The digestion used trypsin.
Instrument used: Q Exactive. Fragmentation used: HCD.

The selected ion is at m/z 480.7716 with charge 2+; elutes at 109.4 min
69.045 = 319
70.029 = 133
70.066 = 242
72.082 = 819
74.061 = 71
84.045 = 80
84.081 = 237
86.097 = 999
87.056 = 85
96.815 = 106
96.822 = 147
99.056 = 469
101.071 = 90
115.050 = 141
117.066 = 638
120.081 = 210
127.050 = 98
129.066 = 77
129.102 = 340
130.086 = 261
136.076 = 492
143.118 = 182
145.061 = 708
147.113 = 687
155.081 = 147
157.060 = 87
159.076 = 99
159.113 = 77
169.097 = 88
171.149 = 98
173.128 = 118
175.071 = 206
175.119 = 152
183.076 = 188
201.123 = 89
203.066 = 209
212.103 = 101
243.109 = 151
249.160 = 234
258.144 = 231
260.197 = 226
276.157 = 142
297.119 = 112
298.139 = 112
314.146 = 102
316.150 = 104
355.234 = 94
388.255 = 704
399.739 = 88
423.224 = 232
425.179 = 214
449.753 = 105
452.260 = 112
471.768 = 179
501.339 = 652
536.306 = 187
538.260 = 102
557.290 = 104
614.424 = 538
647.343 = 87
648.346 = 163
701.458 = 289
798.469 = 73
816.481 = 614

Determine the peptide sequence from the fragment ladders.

At charge 2+, a precursor m/z of 480.7716 gives a neutral mass of 959.529 Da.

y ladder as read from the C-terminus, with water plus a proton (19.018) as the base:
y1 147.113: +128.095 = K
y2 260.197: +113.084 = L/I
y 388.255: +128.058 = a gap that could be Q, or A + G
y 501.339: +113.084 = L/I
y 614.424: +113.085 = L/I
y 701.458: +87.034 = S
y 816.481: +115.023 = perhaps D
Last y -> MH+ (whole peptide): 144.05 = a gap that could be G + S

These steps get as far as <gap 144.05><gap 115.023>SLL<gap 128.058>LK, leaving the gaps open. Each L may be isoleucine.

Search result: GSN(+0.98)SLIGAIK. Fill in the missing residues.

144.05: GS, 144.053 by calculation
115.023: N(+0.98), 115.027 by calculation
128.058: GA, 128.059 by calculation
The peptide's calculated mass is 959.529 Da.

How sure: 0.99
Peaks accounted for:
ion	m/z
y1	147.113
y2	260.197
y4	388.255
y5	501.339
y6	614.424
y7	701.458
y8	816.481
y9^2	452.260
b2	145.061
y1-H2O	129.102
y1-NH3	130.086
y8-H2O	798.469
y8-H2O^2	399.739
b2-H2O	127.050
a2	117.066
p-H2O^2	471.768
GA-CO internal	101.071
GA internal	129.066
SL-CO internal	173.128
SN(+0.98)-CO internal	175.071
SL internal	201.123
SN(+0.98) internal	203.066
N(+0.98)SL-H2O internal	298.139
N(+0.98)SL internal	316.150
LIGA internal	355.234
imm. K-NH3	84.081
imm. L/I	86.097